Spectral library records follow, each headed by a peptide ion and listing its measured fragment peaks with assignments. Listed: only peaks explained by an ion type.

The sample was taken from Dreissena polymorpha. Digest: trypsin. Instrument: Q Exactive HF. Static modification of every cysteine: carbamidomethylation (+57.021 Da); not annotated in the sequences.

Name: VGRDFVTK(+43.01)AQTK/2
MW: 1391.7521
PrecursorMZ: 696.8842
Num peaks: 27
101.07 130 imm. Q
129.10 999 a2
130.09 221 y1-NH3
147.11 344 y1
200.10 57 int. AQ
230.11 46 int. QT
230.15 222 y2-H2O
248.16 681 y2
313.20 62 b3
358.21 190 y3-H2O
359.19 254 y3-NH3
376.22 74 y3
428.22 162 b4
447.26 296 y4
575.29 55 b5
646.36 159 a6
674.36 311 b6
688.37 455 precursor-NH3 2+
757.39 139 b7-H2O
775.41 284 b7
929.48 180 b8-NH3
946.52 234 b8
989.56 71 a9
1000.52 202 b9-NH3
1017.54 73 b9
1128.57 166 b10-NH3
1145.59 55 b10
Probability correct: 90%